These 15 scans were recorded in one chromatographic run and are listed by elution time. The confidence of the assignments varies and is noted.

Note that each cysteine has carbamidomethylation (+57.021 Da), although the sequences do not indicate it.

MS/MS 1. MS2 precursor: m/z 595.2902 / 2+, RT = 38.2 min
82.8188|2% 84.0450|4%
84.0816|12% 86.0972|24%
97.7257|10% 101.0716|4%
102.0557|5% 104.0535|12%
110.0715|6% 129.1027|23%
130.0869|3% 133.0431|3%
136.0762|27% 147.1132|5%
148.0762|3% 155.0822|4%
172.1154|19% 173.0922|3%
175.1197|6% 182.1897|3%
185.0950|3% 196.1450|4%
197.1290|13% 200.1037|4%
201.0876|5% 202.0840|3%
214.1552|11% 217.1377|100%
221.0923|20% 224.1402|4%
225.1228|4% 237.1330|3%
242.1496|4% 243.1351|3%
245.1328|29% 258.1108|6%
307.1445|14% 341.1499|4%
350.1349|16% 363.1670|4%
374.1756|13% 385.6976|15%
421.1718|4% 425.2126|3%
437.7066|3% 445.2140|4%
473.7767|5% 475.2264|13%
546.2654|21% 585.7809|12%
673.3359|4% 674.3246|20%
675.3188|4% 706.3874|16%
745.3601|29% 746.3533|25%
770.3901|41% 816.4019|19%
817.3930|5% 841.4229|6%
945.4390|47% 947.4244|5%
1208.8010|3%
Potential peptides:
1) MIEAAQAGNER (secure, 99%)
Mods: none | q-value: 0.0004 | From protein: Catenin alpha (NEMVEDRAFT_v1g82641, A7RIF5) | Measured neutral mass: 1188.566 Da | Specificity: one end was not made by the enzyme
Matched peaks: 84.05 imm. E-18; 86.10 imm. L/I; 101.07 imm. Q; 102.06 imm. E; 104.05 imm. M; 173.09 internal EA-28; 175.12 y(1); 200.10 internal AQ; 201.09 internal EA; 217.14 a(2); 225.12 internal IE-18; 243.14 internal IE; 245.13 b(2); 374.18 b(3); 445.21 b(4); 475.23 y(4); 546.27 y(5); 674.32 y(6); 745.36 y(7); 816.40 y(8); 945.44 y(9)

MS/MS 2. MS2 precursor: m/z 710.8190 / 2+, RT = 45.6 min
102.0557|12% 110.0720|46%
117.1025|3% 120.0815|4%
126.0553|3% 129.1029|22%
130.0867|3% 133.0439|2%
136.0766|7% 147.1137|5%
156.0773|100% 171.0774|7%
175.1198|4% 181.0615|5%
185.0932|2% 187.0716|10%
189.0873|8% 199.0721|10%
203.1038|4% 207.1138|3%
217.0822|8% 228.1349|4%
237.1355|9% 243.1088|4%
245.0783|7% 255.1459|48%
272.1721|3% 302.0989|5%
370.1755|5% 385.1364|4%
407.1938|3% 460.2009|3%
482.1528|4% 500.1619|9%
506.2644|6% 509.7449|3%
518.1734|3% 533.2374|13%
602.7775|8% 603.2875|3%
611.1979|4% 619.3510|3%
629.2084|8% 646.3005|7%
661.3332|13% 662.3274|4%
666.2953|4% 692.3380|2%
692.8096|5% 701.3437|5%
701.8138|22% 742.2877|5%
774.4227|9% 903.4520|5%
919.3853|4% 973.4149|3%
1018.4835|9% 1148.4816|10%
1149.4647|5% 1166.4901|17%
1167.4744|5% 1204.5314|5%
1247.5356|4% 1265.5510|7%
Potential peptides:
1) ESGEDELKYDVH (secure, 99%)
Mods: none | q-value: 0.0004 | From protein: Gelsolin-like domain-containing protein (NEMVEDRAFT_v1g158484, A7RGV0) | Measured neutral mass: 1419.623 Da | Specificity: one end was not made by the enzyme
Matched peaks: 102.06 a(1); 110.07 imm. H; 136.08 imm. Y; 156.08 y(1); 187.07 internal GE; 189.09 a(2); 199.07 b(2)-18; 217.08 b(2); 237.14 y(2)-18; 245.08 internal ED; 255.15 y(2); 302.10 internal GED; 370.18 y(3); 385.14 b(4)-18; 407.19 internal KYD; 500.16 b(5)-18; 506.26 internal KYDV; 509.74 y(8)^2+; 518.17 b(5); 533.24 y(4); 602.78 y(10)^2+; 629.21 b(6)-18; 646.30 y(11)^2+; 661.33 y(5); 701.81 parent-18^2+; 742.29 b(7)-18; 774.42 y(6); 903.45 y(7); 1018.48 y(8); 1148.48 b(10)-18; 1149.46 b(10)-17; 1166.49 b(10); 1204.53 y(10); 1247.54 b(11)-18; 1265.55 b(11)

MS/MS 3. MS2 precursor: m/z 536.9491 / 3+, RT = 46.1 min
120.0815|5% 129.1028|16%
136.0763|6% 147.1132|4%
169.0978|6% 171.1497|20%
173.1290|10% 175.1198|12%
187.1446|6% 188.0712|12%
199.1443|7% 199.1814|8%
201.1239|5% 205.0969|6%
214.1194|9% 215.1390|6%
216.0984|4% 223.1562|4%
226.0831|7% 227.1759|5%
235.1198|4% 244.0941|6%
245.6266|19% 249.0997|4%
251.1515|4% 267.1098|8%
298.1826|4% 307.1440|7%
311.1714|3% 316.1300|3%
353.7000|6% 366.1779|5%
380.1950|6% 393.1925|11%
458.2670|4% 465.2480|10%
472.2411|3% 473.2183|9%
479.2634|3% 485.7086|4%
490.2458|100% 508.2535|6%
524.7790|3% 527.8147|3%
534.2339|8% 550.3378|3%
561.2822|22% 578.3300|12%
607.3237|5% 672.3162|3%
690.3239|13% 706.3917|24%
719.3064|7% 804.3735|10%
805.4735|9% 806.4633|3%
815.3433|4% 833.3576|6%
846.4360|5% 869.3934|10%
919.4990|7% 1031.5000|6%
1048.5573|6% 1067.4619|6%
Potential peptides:
1) VVEHIQVNEAPSMR (secure, 99%)
Mods: none | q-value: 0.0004 | From protein: Large ribosomal subunit protein uL22 (NEMVEDRAFT_v1g162224, A7RSF0) | Measured neutral mass: 1607.825 Da | Specificity: one end was not made by the enzyme
Matched peaks: 169.10 internal AP; 171.15 a(2); 175.12 y(1); 199.14 b(2); 214.12 internal VN; 216.10 internal NE-28; 223.16 internal HI-28; 226.08 internal NE-18; 244.09 internal NE; 245.63 y(4)^2+; 249.10 internal EH-18; 251.15 internal HI; 267.11 internal EH; 353.70 b(6)^2+; 366.18 internal VEH; 380.20 internal EHI; 393.19 y(3); 465.25 b(4); 472.24 y(4)-18; 473.22 y(4)-17; 479.26 internal VEHI; 490.25 y(4); 508.25 internal EHIQ; 524.78 b(9)^2+; 550.34 a(5); 561.28 y(5); 578.33 b(5); 672.32 y(6)-18; 690.32 y(6); 706.39 b(6); 804.37 y(7); 919.50 b(8); 1031.50 y(9); 1048.56 b(9)

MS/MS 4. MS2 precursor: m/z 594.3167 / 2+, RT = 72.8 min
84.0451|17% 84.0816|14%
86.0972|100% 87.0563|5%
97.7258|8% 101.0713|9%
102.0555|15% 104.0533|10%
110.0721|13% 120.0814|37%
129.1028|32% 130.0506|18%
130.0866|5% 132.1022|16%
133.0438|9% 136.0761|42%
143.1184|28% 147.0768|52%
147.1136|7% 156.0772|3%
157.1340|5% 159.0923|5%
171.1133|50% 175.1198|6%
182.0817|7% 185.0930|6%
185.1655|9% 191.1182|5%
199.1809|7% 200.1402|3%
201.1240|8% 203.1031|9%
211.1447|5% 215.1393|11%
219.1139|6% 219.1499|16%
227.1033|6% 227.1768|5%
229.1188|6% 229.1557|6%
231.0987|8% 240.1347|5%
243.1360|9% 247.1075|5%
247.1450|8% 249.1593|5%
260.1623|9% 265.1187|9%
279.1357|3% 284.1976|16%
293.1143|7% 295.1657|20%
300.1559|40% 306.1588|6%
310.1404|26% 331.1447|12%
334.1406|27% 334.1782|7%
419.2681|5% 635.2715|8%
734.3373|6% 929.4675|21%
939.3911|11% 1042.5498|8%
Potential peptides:
1) IVPEMPPYNK (outside chance, 25%)
Measured neutral mass: 1186.619 Da
Matched peaks: 84.05 imm. E-18; 84.08 imm. K-17; 86.10 imm. L/I; 87.06 imm. N; 102.06 imm. E; 104.05 imm. M; 129.10 y(1)-18; 130.09 y(1)-17; 136.08 imm. Y; 147.11 y(1); 185.17 a(2)

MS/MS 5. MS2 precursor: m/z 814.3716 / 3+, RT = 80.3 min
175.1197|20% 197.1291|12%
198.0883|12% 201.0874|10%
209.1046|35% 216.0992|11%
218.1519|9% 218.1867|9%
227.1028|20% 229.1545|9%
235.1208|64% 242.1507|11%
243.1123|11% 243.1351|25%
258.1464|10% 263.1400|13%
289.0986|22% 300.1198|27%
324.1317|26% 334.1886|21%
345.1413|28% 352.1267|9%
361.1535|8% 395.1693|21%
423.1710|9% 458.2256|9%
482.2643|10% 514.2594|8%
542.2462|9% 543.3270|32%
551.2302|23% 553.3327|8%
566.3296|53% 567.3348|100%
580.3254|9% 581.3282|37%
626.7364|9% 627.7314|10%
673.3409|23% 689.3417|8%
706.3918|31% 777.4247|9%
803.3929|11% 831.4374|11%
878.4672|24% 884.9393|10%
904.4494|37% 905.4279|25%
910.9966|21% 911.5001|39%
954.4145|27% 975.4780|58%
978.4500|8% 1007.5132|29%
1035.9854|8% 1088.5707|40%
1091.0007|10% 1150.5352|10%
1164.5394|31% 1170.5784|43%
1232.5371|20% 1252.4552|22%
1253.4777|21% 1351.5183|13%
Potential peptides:
1) YMNGHSDVCMGVIATNNDELAK picked at isotope +2 (probable, 90%)
Mods: only the fixed ones | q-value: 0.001 | From protein: cystathionine gamma-lyase (NEMVEDRAFT_v1g184363, A7S143) | Measured neutral mass: 2440.093 Da (M+2 peak)
Matched peaks: 218.15 y(2); 626.74 b(11)^2+; 689.34 y(6); 803.39 y(7); 904.45 y(8); 975.48 y(9); 978.45 y(18)-18^2+; 1088.57 y(10); 1170.58 y(11)-17; 1252.46 b(11); 1351.52 b(12)

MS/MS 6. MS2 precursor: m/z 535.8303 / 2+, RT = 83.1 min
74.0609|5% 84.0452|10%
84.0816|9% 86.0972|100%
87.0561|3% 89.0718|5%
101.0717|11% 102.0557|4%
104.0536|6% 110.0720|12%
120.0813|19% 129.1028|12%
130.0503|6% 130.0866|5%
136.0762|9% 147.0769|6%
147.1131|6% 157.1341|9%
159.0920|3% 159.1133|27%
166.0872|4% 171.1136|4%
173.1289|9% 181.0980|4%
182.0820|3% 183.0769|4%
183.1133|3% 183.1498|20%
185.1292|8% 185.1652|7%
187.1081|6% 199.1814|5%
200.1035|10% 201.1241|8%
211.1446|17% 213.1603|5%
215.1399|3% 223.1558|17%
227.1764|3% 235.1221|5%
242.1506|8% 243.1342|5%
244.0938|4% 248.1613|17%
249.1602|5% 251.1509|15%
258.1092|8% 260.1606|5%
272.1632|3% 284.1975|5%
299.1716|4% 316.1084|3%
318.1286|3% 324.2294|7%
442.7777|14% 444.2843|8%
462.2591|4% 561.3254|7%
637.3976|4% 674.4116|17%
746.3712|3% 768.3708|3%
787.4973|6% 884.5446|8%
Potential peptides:
1) SVPLIVVDTK (secure, 99%)
Mods: none | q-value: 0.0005 | From protein: Coatomer subunit alpha (NEMVEDRAFT_v1g187173, A7S9A4) | Measured neutral mass: 1069.646 Da | Specificity: one end was not made by the enzyme
Matched peaks: 74.06 imm. T; 84.08 imm. K-17; 86.10 imm. L/I; 129.10 y(1)-18; 130.09 y(1)-17; 147.11 y(1); 159.11 a(2); 187.11 b(2); 248.16 y(2); 272.16 y(5)-18^2+; 324.23 internal PLI; 442.78 y(8)^2+; 462.26 y(4); 561.33 y(5); 637.40 internal PLIVVD; 674.41 y(6); 787.50 y(7); 884.54 y(8)

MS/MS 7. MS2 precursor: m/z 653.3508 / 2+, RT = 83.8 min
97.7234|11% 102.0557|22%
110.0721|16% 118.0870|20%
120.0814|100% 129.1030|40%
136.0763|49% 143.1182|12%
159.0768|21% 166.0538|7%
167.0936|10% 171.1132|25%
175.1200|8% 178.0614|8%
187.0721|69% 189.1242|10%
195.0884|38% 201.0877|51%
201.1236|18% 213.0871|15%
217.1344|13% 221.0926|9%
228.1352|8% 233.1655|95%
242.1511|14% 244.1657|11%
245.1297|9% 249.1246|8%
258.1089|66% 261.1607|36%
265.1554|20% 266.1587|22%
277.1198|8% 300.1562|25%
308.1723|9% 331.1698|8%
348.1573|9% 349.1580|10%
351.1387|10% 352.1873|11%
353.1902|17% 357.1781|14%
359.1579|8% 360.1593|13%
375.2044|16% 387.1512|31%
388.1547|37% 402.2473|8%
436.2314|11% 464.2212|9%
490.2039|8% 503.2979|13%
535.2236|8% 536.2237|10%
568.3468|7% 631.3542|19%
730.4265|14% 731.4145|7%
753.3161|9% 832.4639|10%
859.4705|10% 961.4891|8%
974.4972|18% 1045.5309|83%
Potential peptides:
1) FIADEVQTGLGR (secure, 99%)
Mods: none | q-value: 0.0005 | From protein: Ornithine aminotransferase (NEMVEDRAFT_v1g159041, A7RIC3) | Measured neutral mass: 1304.687 Da | Specificity: one end was not made by the enzyme
Matched peaks: 102.06 imm. E; 120.08 imm. F; 175.12 y(1); 228.14 internal GLG; 233.17 a(2); 261.16 b(2); 300.16 internal IAD; 357.18 internal EVQ; 402.25 y(4); 503.30 y(5); 631.35 y(6); 730.43 y(7); 859.47 y(8); 974.50 y(9); 1045.53 y(10)

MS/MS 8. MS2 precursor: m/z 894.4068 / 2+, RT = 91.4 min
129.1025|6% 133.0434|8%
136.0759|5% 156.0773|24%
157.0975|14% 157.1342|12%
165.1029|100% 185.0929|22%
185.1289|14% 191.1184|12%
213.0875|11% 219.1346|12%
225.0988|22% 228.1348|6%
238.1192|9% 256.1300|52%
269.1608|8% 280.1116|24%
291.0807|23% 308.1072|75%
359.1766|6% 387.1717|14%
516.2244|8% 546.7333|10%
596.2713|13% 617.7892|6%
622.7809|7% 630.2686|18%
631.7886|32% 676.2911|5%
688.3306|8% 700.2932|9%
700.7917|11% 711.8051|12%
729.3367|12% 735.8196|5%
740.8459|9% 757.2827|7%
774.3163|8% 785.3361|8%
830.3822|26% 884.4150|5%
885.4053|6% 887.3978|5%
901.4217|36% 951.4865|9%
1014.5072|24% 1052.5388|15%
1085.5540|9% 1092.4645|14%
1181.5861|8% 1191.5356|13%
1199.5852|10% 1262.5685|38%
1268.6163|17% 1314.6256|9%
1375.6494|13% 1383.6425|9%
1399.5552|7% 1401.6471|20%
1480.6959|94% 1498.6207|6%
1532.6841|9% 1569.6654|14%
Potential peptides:
1) FCPDSETGSRFDVAIS (secure, 99%)
Mods: only the fixed ones | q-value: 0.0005 | From protein: Uncharacterized protein (NEMVEDRAFT_v1g244012, A7SAP7) | Measured neutral mass: 1786.799 Da | Specificity: one end was not made by the enzyme
Matched peaks: 133.04 imm. C(cam); 219.13 y(2); 280.11 a(2); 308.11 b(2); 740.85 y(14)^2+; 785.34 b(14)^2+; 951.49 y(9); 1052.54 y(10); 1181.59 y(11); 1268.62 y(12); 1383.64 y(13); 1399.56 b(12); 1480.70 y(14); 1498.62 b(13); 1569.67 b(14)

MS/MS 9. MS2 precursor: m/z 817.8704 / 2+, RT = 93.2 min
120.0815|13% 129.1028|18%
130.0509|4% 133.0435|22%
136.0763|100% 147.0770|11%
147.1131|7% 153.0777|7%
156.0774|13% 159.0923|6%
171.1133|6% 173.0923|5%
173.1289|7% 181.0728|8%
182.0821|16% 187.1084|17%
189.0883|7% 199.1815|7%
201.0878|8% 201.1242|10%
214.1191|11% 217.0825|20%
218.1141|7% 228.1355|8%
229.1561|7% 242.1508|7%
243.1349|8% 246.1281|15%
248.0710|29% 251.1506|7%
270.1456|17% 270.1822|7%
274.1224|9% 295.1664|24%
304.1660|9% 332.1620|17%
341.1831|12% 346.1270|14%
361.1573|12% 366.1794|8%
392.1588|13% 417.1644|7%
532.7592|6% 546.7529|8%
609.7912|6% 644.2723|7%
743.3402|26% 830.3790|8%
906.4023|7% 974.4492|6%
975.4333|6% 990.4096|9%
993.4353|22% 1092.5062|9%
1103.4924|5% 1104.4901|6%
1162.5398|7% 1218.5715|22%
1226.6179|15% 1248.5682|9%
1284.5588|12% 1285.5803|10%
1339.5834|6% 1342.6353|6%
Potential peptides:
1) TDEAPFTFEGTEYK (favoured, 70%)
Measured neutral mass: 1633.726 Da
Matched peaks: 120.08 imm. F; 129.10 y(1)-18; 136.08 imm. Y; 147.11 y(1); 189.09 a(2); 217.08 b(2); 346.13 b(3); 417.16 b(4); 609.79 y(10)^2+; 974.45 y(8); 1104.49 y(9)-17; 1218.57 y(10)

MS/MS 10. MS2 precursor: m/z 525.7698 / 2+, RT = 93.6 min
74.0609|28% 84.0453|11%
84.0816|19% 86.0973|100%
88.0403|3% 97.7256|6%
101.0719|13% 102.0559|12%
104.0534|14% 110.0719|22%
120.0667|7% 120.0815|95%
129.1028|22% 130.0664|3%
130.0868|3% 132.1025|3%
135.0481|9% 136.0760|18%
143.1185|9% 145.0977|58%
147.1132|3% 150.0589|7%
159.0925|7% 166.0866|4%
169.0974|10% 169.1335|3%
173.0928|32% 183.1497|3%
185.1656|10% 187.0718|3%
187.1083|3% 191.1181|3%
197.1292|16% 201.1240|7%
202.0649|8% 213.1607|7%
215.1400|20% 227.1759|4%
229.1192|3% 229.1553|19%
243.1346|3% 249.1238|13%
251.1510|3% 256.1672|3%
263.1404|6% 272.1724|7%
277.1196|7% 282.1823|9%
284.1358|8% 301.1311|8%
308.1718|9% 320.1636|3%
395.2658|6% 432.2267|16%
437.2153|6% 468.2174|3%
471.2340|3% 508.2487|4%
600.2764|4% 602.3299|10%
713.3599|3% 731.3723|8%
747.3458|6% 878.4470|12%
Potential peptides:
1) TAFEGIHYL (favoured, 65%)
Measured neutral mass: 1049.525 Da
Matched peaks: 74.06 a(1); 84.05 imm. E-18; 86.10 imm. L/I; 102.06 imm. E; 110.07 imm. H; 120.08 imm. F; 132.10 y(1); 136.08 imm. Y; 145.10 a(2); 173.09 b(2); 187.07 internal EG; 249.12 internal FE-28; 251.15 internal IH; 277.12 internal FE; 301.13 internal HY; 308.17 internal GIH; 320.16 b(3); 432.23 y(3); 437.22 internal EGIH; 471.23 internal GIHY; 602.33 y(5); 713.36 y(6)-18; 731.37 y(6); 878.45 y(7)

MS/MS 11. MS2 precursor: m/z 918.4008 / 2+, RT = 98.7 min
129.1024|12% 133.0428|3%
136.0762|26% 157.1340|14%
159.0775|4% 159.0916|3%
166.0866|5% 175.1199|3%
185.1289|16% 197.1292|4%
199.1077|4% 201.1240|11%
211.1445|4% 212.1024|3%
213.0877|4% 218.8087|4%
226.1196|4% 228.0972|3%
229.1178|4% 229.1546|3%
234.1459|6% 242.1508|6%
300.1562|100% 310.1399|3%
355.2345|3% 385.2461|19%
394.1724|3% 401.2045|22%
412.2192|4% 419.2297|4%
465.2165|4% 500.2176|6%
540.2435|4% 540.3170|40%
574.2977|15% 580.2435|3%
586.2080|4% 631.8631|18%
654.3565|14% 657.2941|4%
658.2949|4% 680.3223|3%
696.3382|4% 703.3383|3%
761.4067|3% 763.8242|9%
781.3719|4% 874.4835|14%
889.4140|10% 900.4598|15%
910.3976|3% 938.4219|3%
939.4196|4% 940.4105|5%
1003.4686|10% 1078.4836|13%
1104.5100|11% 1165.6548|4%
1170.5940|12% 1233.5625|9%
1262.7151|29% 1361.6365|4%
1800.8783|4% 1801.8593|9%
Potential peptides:
1) ASSDNQETNWEHIGTF (probable, 90%)
Mods: none | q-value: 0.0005 | Measured neutral mass: 1834.787 Da | Specificity: one end was not made by the enzyme
Matched peaks: 159.08 b(2); 159.09 imm. W; 166.09 y(1); 228.10 b(3)-18; 419.23 y(4)-18; 574.30 y(5); 586.21 b(6)-17; 703.34 y(6); 889.41 y(7); 1003.47 y(8); 1104.51 y(9); 1233.56 y(10); 1361.64 y(11)

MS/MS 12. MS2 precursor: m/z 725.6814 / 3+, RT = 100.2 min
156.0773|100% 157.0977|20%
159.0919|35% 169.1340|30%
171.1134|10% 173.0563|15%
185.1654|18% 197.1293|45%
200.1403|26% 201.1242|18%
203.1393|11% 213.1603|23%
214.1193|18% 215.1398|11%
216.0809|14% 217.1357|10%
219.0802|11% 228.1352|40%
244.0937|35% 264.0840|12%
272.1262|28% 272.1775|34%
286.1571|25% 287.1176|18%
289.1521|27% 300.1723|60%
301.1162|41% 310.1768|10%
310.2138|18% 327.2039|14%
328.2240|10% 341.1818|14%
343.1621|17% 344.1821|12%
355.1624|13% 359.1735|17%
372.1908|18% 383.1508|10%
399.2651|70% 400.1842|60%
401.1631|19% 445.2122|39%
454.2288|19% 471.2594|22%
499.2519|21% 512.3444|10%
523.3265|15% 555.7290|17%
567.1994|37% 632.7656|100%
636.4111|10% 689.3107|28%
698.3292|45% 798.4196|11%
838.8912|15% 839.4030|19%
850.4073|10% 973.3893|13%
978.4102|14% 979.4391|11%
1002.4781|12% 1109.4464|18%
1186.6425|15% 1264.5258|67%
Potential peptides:
1) VGDQVWLIPGHCDPTVNMH (secure, 99%)
Mods: only the fixed ones | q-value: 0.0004 | From protein: D-serine dehydratase-like domain-containing protein (NEMVEDRAFT_v1g216488, A7SRW6) | Measured neutral mass: 2174.022 Da | Specificity: one end was not made by the enzyme
Matched peaks: 156.08 y(1); 157.10 b(2); 159.09 imm. W; 272.13 b(3); 287.12 y(2); 301.12 internal GDQ; 343.16 internal DQV; 372.19 a(4); 383.15 y(3)-18; 400.18 b(4); 401.16 y(3); 471.26 a(5); 499.25 b(5); 555.73 y(9)^2+; 567.20 internal PGHCD; 632.77 y(11)^2+; 689.31 y(12)^2+; 698.33 y(6); 798.42 b(7); 838.89 y(14)^2+; 973.39 y(8); 1264.53 y(11)

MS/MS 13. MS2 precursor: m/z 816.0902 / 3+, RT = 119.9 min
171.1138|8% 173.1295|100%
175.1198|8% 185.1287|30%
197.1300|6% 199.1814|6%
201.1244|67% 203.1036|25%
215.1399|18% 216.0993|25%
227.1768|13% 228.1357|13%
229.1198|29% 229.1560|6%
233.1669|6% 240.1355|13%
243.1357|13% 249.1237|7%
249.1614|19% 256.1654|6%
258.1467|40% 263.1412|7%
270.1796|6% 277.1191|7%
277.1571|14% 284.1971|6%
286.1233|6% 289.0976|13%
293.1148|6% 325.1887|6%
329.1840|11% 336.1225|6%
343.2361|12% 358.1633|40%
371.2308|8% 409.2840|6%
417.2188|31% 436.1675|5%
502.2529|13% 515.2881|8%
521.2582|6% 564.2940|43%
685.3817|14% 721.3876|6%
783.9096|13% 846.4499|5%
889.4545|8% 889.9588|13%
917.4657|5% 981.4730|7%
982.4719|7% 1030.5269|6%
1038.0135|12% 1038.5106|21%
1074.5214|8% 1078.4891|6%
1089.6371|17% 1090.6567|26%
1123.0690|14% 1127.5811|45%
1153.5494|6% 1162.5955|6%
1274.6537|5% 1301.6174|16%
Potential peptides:
1) TVGLLMDVTSHEQIAEAFEQVK picked at isotope +1 (favoured, 80%)
Measured neutral mass: 2445.249 Da (M+1 peak)
Matched peaks: 173.13 a(2); 201.12 b(2); 229.16 y(2)-17; 240.14 b(3)-18; 258.15 b(3); 284.20 internal GLL; 343.24 a(4); 371.23 b(4); 721.39 y(6); 889.45 b(17)-18^2+; 889.96 b(17)-18^2+ 13C; 981.47 y(17)^2+; 1038.01 y(18)^2+; 1038.51 y(18)^2+ 13C; 1123.07 y(20)^2+

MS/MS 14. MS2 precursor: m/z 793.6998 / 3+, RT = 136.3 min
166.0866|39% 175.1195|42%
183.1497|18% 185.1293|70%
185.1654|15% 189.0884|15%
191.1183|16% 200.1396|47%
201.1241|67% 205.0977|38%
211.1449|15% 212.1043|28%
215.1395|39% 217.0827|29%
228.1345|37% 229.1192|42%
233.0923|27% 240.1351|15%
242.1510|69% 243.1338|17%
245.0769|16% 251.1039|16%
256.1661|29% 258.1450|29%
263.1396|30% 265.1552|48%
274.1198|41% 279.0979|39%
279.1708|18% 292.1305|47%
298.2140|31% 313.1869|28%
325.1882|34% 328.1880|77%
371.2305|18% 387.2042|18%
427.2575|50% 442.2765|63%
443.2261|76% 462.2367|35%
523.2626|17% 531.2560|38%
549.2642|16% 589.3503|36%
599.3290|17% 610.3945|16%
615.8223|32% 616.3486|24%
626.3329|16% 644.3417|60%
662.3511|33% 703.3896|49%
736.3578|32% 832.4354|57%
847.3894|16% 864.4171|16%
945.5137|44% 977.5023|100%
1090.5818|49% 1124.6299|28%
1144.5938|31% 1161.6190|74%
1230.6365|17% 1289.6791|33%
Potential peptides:
1) STSDTFESM(ox)FPGMLENFPGLR (probable, 90%)
Mods: oxidation on M9 | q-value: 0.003 | From protein: glutathione transferase (NEMVEDRAFT_v1g236609, A7RT47) | Measured neutral mass: 2378.078 Da | Specificity: one end was not made by the enzyme
Matched peaks: 175.12 y(1); 189.09 b(2); 442.28 y(4); 589.35 y(5); 615.82 y(11)^2+; 703.39 y(6); 832.44 y(7); 945.51 y(8); 1230.64 y(11)

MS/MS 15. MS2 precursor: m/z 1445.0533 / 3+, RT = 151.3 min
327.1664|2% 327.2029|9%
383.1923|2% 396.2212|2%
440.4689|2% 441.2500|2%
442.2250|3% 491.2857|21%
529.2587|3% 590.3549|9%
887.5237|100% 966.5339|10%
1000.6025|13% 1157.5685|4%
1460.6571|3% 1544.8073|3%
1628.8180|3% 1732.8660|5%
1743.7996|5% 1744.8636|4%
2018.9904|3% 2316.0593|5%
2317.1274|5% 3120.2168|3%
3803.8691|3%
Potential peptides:
1) YEDTVTHPDAPFSLGITLENLSAQSTDENWIPSIVGTSVK picked at isotope +1 (uncertain, 55%)
Measured neutral mass: 4332.138 Da (M+1 peak)
Matched peaks: 491.29 y(5); 590.35 y(6); 887.52 y(9); 1000.60 y(10); 1157.57 b(21)^2+; 1460.66 b(13); 1544.81 y(14); 1628.82 y(15)-17; 1732.87 y(16); 1743.80 b(16); 2018.99 y(19)

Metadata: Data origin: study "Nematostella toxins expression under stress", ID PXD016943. Biological source: Nematostella vectensis. Sample details: material: whole polyps (3 females pooled); strain: North Carolina population; treatment: control (20 °C, normal conditions). Proteolysis: trypsin. Fragmentation by HCD; spectra measured on Q Exactive.